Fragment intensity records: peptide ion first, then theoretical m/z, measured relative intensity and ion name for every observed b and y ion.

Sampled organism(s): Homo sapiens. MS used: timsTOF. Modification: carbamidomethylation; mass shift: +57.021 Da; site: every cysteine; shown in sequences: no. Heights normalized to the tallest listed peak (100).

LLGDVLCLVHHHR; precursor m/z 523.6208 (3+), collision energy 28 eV
(312.178,100) <y2>
(449.237,92) <y3>
(536.285,59) <y8++>
(586.296,52) <y4>
(671.844,90) <y11++>
(685.364,46) <y5>
(728.385,83) <y12++>
(798.448,77) <y6>

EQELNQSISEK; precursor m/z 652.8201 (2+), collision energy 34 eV
(363.187,49) <y3>
(387.151,49) <b3>
(476.271,59) <y4>
(563.304,29) <y5>
(691.362,57) <y6>
(805.405,43) <y7>
(918.489,100) <y8>
(1047.532,96) <y9>

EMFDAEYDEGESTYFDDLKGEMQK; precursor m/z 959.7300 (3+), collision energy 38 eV
(408.159,83) <b3>
(592.276,87) <y5>
(594.223,33) <b5>
(938.917,75) <y16++>
(948.482,54) <y8>
(996.431,100) <y17++>
(1001.356,11) <b8>
(1077.962,64) <y18++>
(1142.484,28) <y19++>
(1178.002,55) <y20++>
(1309.050,72) <y22++>
(1373.641,51) <y11>

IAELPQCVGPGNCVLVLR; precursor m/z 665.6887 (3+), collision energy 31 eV
(314.171,65) <b3>
(427.255,44) <b4>
(524.308,38) <b5>
(672.350,47) <y12++>
(784.905,94) <y14++>
(841.447,100) <y15++>
(873.497,29) <y7>
(905.969,54) <y16++>
(941.487,59) <y17++>

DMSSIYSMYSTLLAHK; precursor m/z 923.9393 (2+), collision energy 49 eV
(284.172,100) <y2>
(334.107,50) <b3>
(421.139,74) <b4>
(468.293,56) <y4>
(534.223,35) <b5>
(682.425,56) <y6>
(769.457,21) <y7>
(915.359,34) <b8>
(932.520,55) <y8>
(1063.560,39) <y9>
(1150.593,21) <y10>
(1266.502,64) <b11>
(1313.656,21) <y11>

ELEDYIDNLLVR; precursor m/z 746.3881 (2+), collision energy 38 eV
(487.203,84) <b4>
(614.398,84) <y5>
(729.425,100) <y6>
(842.509,96) <y7>
(1005.573,80) <y8>
(1120.600,56) <y9>
(1218.589,70) <b10>
(1249.642,43) <y10>

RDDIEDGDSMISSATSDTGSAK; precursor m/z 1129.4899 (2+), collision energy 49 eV
(362.203,97) <y4>
(463.251,100) <y5>
(744.316,95) <b6>
(916.364,53) <b8>
(924.427,62) <y10>
(1011.459,35) <y11>
(1247.521,48) <b11>
(1492.622,44) <b14>

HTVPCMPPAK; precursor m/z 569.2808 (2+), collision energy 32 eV
(338.182,83) <b3>
(412.255,56) <y4>
(543.296,100) <y5>
(595.266,73) <b5>
(726.306,76) <b6>
(800.379,99) <y7>
(899.448,58) <y8>
(1000.495,68) <y9>

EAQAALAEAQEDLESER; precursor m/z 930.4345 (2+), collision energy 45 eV
(329.146,54) <b3>
(391.194,49) <y3>
(400.183,76) <b4>
(471.220,54) <b5>
(520.236,69) <y4>
(584.304,100) <b6>
(633.320,93) <y5>
(655.341,56) <b7>
(748.347,33) <y6>
(784.384,40) <b8>
(855.421,35) <b9>
(877.390,35) <y7>
(983.479,12) <b10>
(1005.448,35) <y8>
(1076.485,43) <y9>
(1112.522,22) <b11>
(1205.528,39) <y10>
(1227.549,14) <b12>
(1276.565,26) <y11>
(1389.649,25) <y12>
(1531.724,52) <y14>

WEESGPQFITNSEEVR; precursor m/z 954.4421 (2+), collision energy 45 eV
(274.187,54) <y2>
(316.129,78) <b2>
(403.230,32) <y3>
(445.172,62) <b3>
(532.204,46) <b4>
(532.273,58) <y4>
(589.225,85) <b5>
(619.305,58) <y5>
(733.348,35) <y6>
(814.337,100) <b7>
(834.395,43) <y7>
(947.479,38) <y8>
(961.405,43) <b8>
(1074.489,49) <b9>
(1094.548,48) <y9>
(1319.659,24) <y11>
(1376.612,45) <b12>
(1376.680,7) <y12>

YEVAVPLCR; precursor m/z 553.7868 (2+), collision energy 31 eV
(293.113,94) <b2>
(392.182,23) <b3>
(463.219,55) <b4>
(545.286,100) <y4>
(644.355,55) <y5>
(659.340,33) <b6>
(715.392,57) <y6>
(814.460,60) <y7>
(943.503,42) <y8>

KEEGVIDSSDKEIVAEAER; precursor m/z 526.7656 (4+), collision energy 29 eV
(375.199,75) <y3>
(504.241,40) <y4>
(543.277,25) <b5>
(575.278,51) <y5>
(656.361,24) <b6>
(659.312,100) <b12++>
(674.347,72) <y6>
(715.854,54) <b13++>
(724.847,35) <y13++>
(787.431,43) <y7>
(859.434,27) <y16++>
(865.428,35) <b16++>
(916.473,48) <y8>
(945.452,28) <b9>